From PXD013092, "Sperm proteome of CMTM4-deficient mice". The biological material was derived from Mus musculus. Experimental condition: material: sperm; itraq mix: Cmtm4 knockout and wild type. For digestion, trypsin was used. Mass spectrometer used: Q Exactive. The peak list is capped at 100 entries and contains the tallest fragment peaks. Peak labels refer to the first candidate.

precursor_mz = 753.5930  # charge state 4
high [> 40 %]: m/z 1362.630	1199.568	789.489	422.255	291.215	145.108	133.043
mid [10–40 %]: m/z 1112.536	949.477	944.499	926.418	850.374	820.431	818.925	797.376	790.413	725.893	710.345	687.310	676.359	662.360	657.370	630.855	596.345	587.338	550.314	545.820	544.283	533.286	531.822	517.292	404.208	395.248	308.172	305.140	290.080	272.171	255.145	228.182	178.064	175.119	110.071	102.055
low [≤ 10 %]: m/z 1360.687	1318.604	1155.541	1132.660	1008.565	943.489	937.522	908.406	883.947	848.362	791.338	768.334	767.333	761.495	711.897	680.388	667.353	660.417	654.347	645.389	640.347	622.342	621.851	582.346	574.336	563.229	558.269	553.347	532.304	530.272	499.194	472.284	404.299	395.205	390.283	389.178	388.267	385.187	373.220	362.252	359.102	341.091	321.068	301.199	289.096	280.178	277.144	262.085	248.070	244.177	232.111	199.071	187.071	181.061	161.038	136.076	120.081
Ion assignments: 291.215 is y(1) +K[iTRAQ4plex], 422.255 is y(2) +M, 550.314 is y(3) +Q, 710.345 is y(4) +C[Carbamidomethyl], 797.376 is y(5) +S, 926.418 is y(6) +E, 305.140 is b(1) +[iTRAQ4plex]-C[Carbamidomethyl], 404.208 is b(2) +V, 517.292 is b(3) +L, 789.489 is b(4) +K[iTRAQ4plex], 395.248 is b(4)++, 472.284 is b(6)++ +PG, 545.820 is b(7)++ +F, 596.345 is b(8)++ +T, 676.359 is b(9)++ +C[Carbamidomethyl], 725.893 is b(10)++ +V, 790.413 is b(11)++ +E, 818.925 is b(12)++ +G, 532.304 is y(3)-H2O, 533.286 is y(3)-NH3, 908.406 is y(6)-H2O, 587.338 is b(8)-H2O++, 667.353 is b(9)-H2O++, 277.144 is a(1), 761.495 is a(4), 563.229 is int PGFTC[Carbamidomethyl], 102.055 is immonium E, 120.081 is immonium F, 133.043 is immonium C(cam), 145.108 is cleaved tag
Sequence: [iTRAQ4plex]-C[Carbamidomethyl]VLK[iTRAQ4plex]PGFTC[Carbamidomethyl]VEGEC[Carbamidomethyl]C[Carbamidomethyl]ESC[Carbamidomethyl]QMK[iTRAQ4plex]
Probability: 0.99
Formula: C115[13C]9H203N32[15N]3O39S6
Precursor mass error: -2.8 ppm
Matched intensity: 49%
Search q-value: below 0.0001
From protein: Disintegrin and metalloproteinase domain-containing protein 7 (Adam7, O35227)
Position in protein: 433-453
Organism: Mus musculus
Precursor neutral mass: 3010.343 Da